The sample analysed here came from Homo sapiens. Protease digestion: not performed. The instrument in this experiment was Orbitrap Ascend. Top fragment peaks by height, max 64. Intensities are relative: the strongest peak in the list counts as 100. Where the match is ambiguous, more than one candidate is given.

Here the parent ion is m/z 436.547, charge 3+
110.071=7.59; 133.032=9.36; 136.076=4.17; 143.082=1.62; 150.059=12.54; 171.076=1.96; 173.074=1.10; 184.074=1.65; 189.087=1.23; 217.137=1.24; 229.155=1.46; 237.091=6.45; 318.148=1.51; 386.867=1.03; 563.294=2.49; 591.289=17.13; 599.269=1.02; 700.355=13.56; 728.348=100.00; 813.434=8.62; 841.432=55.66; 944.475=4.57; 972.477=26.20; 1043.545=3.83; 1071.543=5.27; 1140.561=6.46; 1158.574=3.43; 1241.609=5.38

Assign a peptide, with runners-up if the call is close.
#1 RPSSYHIMVSM | 99%

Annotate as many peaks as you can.
150.059 -> y1 | 237.091 -> y2 | 591.289 -> b5 | 728.348 -> b6 | 841.432 -> b7 | 972.477 -> b8 | 1071.543 -> b9 | 1158.574 -> b10 | 318.148 -> y3-H2O | 1140.561 -> b10-H2O | 563.294 -> a5 | 700.355 -> a6 | 813.434 -> a7 | 944.475 -> a8 | 1043.545 -> a9 | 110.071 -> H immonium | 136.076 -> Y immonium

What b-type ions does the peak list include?
b5, b6, b7, b8, b9 and b10.

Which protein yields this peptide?
Mucin-2 (MUC2, Q02817), residues 486 to 496.